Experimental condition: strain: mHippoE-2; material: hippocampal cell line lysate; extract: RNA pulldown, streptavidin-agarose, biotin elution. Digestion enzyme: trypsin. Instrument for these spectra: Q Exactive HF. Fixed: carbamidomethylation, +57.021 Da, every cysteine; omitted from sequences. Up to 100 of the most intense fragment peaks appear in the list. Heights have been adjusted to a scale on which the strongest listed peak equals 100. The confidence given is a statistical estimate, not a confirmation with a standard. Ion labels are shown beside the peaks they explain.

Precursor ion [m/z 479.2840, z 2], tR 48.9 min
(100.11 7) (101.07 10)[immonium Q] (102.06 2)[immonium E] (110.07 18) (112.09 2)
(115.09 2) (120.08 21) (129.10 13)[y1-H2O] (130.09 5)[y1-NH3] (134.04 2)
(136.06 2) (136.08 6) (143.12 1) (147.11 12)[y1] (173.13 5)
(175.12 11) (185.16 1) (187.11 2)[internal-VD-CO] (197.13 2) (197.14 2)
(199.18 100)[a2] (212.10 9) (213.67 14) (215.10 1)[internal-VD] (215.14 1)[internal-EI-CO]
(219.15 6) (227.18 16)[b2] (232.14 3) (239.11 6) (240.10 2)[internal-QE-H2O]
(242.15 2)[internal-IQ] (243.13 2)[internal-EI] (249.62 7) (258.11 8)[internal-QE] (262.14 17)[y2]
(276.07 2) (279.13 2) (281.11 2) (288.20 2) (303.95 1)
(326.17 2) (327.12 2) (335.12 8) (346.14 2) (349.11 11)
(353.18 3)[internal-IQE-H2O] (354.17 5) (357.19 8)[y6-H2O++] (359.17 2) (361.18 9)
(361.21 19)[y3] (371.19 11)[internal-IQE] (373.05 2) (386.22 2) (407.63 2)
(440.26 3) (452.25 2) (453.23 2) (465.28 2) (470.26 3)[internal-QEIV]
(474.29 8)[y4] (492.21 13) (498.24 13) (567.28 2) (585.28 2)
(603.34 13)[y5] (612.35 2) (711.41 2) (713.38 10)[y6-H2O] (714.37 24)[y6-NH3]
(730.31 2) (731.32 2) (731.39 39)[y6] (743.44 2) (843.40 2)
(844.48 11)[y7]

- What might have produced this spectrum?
  * LIQEIVDK, 99%

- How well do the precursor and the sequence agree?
  Since the calculated m/z is 479.2844, the error works out to -0.8 ppm.